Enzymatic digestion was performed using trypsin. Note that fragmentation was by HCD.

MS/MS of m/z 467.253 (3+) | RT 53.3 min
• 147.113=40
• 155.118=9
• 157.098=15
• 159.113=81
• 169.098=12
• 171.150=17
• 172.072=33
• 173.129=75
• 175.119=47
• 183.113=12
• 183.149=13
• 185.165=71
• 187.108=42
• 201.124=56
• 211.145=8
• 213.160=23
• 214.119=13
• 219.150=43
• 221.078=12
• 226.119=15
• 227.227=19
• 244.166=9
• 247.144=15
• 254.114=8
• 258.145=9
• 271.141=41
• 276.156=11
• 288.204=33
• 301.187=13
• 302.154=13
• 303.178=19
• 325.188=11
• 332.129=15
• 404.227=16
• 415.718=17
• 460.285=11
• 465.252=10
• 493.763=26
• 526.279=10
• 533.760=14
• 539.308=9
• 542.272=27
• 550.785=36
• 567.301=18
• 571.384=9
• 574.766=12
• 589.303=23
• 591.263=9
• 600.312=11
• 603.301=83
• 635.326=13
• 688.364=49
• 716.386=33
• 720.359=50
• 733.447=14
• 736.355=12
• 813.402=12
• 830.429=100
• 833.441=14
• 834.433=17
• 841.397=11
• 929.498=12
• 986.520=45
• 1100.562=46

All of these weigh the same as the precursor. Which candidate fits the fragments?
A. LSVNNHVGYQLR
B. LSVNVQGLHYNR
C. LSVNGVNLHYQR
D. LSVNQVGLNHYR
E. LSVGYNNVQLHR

C
b and y ions matched to peaks: 8 for A, 7 for B, 14 for C, 7 for D and 5 for E.

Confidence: very high
Peaks accounted for: 157.10 -> internal-GV, 159.11 -> internal-SV-CO, 169.10 -> internal-SV-H2O, 172.07 -> internal-NG, 173.13 -> a2, 175.12 -> y1, 183.11 -> b2-H2O, 187.11 -> internal-SV, 201.12 -> b2, 214.12 -> internal-VN, 271.14 -> internal-VNG, 302.15 -> y4²⁺, 303.18 -> y2, 415.72 -> y6²⁺, 465.25 -> y7²⁺, 493.76 -> y8²⁺, 542.27 -> y9-NH3²⁺, 550.79 -> y9²⁺, 603.30 -> y4, 635.33 -> y11-NH3²⁺, 716.39 -> y5, 813.40 -> y6-NH3, 830.43 -> y6, 929.50 -> y7, 986.52 -> y8, 1100.56 -> y9